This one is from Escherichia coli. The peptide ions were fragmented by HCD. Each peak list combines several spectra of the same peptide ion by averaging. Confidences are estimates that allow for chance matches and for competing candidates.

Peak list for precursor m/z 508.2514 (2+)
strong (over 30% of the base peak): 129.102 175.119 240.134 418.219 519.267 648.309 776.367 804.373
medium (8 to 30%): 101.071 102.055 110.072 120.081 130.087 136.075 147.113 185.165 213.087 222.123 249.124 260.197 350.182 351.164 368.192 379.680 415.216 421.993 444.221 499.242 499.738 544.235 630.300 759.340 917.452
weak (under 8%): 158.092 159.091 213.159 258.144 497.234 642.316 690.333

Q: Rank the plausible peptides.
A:
- Q(pyro)KQETGWR [0.99]

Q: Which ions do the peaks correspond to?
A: Imm-Q at 101.07, Imm-E at 102.06, y1-NH3 at 158.09, Imm-W at 159.09, y1 at 175.12, b2-H2O at 222.12, b2 at 240.13, b4++ at 249.12, b3-H2O at 350.18, b3-NH3 at 351.16, b3 at 368.19, y6-H2O++ at 379.68, y3 at 418.22, y7-NH3++ at 444.22, b4 at 497.23, prec-H2O++ at 499.24, prec-NH3++ at 499.74, y4 at 519.27, y5-H2O at 630.30, y5 at 648.31, y6-NH3 at 759.34, y6 at 776.37

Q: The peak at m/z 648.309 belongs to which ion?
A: What appears at m/z 648.309 is y5, namely the last 5 residues (ETGWR), charge 1+.

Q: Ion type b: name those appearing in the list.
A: b2, b3 and b4.